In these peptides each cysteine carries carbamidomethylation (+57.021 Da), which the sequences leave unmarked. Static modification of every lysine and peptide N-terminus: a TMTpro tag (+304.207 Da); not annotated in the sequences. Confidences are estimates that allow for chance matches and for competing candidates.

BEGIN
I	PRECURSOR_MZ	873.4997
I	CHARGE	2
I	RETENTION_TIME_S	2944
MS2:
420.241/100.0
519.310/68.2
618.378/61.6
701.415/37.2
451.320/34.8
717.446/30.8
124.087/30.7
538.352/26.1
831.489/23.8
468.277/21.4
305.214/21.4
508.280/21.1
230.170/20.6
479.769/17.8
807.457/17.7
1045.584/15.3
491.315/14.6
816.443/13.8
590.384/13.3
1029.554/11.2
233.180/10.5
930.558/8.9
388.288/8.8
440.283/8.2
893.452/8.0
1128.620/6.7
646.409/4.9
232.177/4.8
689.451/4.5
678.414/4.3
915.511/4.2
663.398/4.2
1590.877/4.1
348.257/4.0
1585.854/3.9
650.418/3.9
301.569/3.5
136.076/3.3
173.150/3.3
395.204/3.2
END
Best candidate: DVVVNVDYSK
Match confidence: 99%
Competing matches: nothing close
Share of listed intensity explained: 71%
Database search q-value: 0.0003
Annotated peaks: 136.076 is Y immonium, 305.214 is tag ion, 420.241 is b1, 451.320 is y1, 491.315 is a2, 519.310 is b2, 538.352 is y2, 590.384 is a3, 618.378 is b3, 689.451 is a4, 701.415 is y3, 717.446 is b4, 816.443 is y4, 831.489 is b5, 915.511 is y5, 930.558 is b6, 1029.554 is y6, 1045.584 is b7, 1128.620 is y7

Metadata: Derived from Rattus norvegicus. Experimental condition: material: whole brain. Digested with trypsin. Recorded with HCD fragmentation (instrument: Orbitrap Fusion).